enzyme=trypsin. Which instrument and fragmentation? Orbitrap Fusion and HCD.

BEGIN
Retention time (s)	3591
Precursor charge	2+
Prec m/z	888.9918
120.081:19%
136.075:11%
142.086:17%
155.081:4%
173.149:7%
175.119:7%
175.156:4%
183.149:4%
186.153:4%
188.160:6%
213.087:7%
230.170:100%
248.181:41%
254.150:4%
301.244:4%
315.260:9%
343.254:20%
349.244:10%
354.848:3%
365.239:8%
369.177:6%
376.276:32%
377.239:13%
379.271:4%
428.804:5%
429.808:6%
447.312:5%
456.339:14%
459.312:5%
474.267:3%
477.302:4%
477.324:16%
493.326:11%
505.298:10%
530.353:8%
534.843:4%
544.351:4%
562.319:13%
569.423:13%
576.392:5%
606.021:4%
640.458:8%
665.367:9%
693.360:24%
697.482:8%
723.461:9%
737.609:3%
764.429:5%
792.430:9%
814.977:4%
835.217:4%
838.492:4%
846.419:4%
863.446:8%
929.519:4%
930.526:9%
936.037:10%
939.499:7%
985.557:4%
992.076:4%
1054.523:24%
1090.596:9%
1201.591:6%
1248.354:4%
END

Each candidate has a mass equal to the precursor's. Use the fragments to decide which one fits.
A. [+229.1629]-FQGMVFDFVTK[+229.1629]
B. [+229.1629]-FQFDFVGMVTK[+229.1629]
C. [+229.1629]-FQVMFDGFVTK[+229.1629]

A

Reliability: 0.99
Annotation:
ion	m/z
y1	376.28
y2	477.32
y3	576.39
y4	723.46
y5	838.49
y6	985.56
b1	377.24
b2	505.30
b3	562.32
b4	693.36
b5	792.43
b6	939.50
b7	1054.52
b8	1201.59
y2-H2O	459.31
a1	349.24
a2	477.30
a4	665.37
a5	764.43
F immonium	120.08
intact tag	230.17